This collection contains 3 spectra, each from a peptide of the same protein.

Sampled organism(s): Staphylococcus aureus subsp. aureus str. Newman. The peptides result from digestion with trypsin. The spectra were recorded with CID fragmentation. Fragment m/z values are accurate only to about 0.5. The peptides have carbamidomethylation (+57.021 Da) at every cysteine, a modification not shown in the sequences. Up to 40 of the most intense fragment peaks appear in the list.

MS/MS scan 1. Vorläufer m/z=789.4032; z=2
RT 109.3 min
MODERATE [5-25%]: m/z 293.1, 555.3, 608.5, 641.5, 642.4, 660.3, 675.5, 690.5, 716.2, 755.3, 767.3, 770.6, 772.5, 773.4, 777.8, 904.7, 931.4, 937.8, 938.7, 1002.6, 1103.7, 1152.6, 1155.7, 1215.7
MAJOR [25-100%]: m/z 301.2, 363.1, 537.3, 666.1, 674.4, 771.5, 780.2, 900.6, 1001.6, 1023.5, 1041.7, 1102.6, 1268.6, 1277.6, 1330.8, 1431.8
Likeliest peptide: SCDLTTILHNLYK
Chance of being right: 0.99
Next best: nothing close
Fragment matches: 537.3 y4+, 674.4 y5+, 900.6 y7+, 1001.6 y8+, 1102.6 y9+, 1215.7 y10+, 608.5 y10++, 1330.8 y11+, 666.1 y11++, 363.1 b3+, 1041.7 b9+, 1155.7 b10+, 1268.6 b11+, 1431.8 b12+, 660.3 b6-H2O+, 773.4 b7-H2O+, 1023.5 b9-H2O+, 780.2 parent-H2O++, 675.5 y5+ isotope, 1002.6 y8+ isotope, 1103.7 y9+ isotope

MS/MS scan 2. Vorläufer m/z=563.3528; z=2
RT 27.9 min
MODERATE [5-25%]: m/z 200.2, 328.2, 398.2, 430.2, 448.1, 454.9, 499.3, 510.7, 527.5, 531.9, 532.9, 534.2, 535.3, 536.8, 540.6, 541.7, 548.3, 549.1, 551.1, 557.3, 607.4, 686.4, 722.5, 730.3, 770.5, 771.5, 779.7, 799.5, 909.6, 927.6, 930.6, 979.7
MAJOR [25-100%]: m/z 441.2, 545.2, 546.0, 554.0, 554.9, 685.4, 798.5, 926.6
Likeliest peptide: AKQLPQITVK
Chance of being right: 0.99
Next best: nothing close
Fragment matches: 685.4 y6+, 798.5 y7+, 926.6 y8+, 200.2 b2+, 328.2 b3+, 441.2 b4+, 979.7 b9+, 909.6 y8-NH3+, 454.9 y8-H2O++, 554.0 parent-H2O++, 686.4 y6+ isotope, 799.5 y7+ isotope, 927.6 y8+ isotope

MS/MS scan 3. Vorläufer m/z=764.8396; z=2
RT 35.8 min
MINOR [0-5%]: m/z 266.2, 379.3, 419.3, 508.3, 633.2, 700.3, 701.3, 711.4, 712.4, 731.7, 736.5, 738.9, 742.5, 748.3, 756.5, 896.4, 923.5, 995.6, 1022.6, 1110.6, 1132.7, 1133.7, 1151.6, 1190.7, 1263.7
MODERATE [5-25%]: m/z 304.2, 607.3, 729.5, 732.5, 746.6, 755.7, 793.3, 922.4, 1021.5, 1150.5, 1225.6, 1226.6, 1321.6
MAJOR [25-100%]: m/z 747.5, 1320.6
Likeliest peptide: AHGIEVECVDDER
Chance of being right: 0.99
Next best: nothing close
Fragment matches: 304.2 y2+, 419.3 y3+, 793.3 y6+, 922.4 y7+, 1021.5 y8+, 1150.5 y9+, 1263.7 y10+, 1320.6 y11+, 729.5 y12++, 266.2 b3+, 379.3 b4+, 508.3 b5+, 607.3 b6+, 736.5 b7+, 896.4 b8+, 995.6 b9+, 1110.6 b10+, 1225.6 b11+, 923.5 y7+ isotope, 1022.6 y8+ isotope, 1151.6 y9+ isotope, 1226.6 b11+ isotope, 1321.6 y11+ isotope

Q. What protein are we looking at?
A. Riboflavin biosynthesis protein RibD (ribD, A0A0H3K8V2).

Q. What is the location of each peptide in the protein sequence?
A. AHGIEVECVDDER (113-125), AKQLPQITVK (138-147), SCDLTTILHNLYK (257-269).

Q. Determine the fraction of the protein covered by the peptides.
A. 36 of 347 residues (10%).